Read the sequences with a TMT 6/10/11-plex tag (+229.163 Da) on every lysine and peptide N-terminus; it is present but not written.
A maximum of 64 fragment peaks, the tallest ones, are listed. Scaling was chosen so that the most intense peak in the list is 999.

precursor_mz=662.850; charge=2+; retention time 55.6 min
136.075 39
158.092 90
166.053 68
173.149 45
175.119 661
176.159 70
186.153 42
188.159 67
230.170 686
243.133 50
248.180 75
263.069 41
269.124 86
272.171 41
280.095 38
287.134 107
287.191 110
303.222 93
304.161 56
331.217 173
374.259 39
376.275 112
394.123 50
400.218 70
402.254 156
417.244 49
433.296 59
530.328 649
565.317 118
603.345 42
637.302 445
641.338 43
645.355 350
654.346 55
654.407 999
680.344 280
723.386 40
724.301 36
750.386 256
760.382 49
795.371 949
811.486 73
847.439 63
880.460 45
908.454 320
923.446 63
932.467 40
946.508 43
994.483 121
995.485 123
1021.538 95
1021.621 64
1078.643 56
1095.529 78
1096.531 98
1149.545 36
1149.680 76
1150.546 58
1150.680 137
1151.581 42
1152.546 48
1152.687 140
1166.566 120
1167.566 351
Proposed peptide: TAYDDLLER
Match confidence: high
PTMs: only the fixed ones
Calculated monoisotopic mass: 1323.6873 Da
Explained intensity: 56%
Peak annotations:
m/z 136.075: imm Y
m/z 158.092: y1-17
m/z 175.119: y1
m/z 230.170: tag ion
m/z 243.133: int. LE
m/z 287.134: y2-17
m/z 303.222: a1
m/z 304.161: y2
m/z 331.217: b1
m/z 374.259: a2
m/z 394.123: int. YDD
m/z 400.218: y3-17
m/z 402.254: b2
m/z 417.244: y3
m/z 530.328: y4
m/z 565.317: b3
m/z 645.355: y5
m/z 680.344: b4
m/z 760.382: y6
m/z 795.371: b5
m/z 880.460: a6
m/z 908.454: b6
m/z 923.446: y7
m/z 994.483: y8
m/z 995.485: y8 isotope
m/z 1021.538: b7

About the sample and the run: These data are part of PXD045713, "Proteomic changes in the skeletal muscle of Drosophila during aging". The sample was obtained from Drosophila melanogaster. Recorded for this sample: run type: fraction series; strain: w1118; material: thorax (skeletal muscle), male; mixed conditions: age 1 week and 8 weeks; fraction: 4. The peptides come from proteins digested with trypsin. How were the spectra acquired? On Orbitrap Fusion, using HCD.